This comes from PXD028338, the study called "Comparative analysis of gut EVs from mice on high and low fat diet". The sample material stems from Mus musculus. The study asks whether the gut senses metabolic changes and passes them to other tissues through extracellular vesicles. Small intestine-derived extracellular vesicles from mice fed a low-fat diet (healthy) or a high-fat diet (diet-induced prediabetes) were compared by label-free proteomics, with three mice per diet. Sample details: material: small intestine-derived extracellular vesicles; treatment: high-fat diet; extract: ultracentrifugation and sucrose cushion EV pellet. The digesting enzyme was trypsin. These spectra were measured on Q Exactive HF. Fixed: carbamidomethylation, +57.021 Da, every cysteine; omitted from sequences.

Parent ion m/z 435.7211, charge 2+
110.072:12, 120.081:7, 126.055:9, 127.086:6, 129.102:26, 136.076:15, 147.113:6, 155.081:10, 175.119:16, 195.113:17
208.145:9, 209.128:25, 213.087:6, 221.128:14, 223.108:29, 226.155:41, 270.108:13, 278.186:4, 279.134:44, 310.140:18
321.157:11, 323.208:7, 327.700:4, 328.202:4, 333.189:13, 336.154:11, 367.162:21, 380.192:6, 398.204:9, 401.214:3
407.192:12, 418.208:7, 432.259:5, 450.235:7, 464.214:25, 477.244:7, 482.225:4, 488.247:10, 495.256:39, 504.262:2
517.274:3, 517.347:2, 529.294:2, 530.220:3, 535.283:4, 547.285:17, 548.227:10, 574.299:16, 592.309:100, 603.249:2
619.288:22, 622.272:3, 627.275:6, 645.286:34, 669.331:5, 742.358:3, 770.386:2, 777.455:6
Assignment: KPPPDGPY
Match probability: 85%
Modified residues: none
Formula: C41H59N9O12
Share of listed intensity explained: 59%
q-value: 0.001
Protein's organism: Mus musculus
Specificity: one end was not made by the enzyme
Residues the ladder does not order: K1-P2, P4-D5, P7-Y8
Peak labels: 127.09 -> int GP-CO; 136.08 -> imm. Y; 155.08 -> int GP; 195.11 -> int PP; 208.15 -> b2-H2O; 209.13 -> b2-NH3; 213.09 -> int PD; 226.16 -> b2; 270.11 -> int PDG; 279.13 -> y2; 310.14 -> int PPD; 323.21 -> b3; 336.15 -> y3; 367.16 -> int PPDG; 407.19 -> int PPPD; 464.21 -> int PPPDG; 517.27 -> b5-H2O; 530.22 -> y5-H2O; 535.28 -> b5; 548.23 -> y5; 574.30 -> b6-H2O; 592.31 -> b6; 627.28 -> y6-H2O; 645.29 -> y6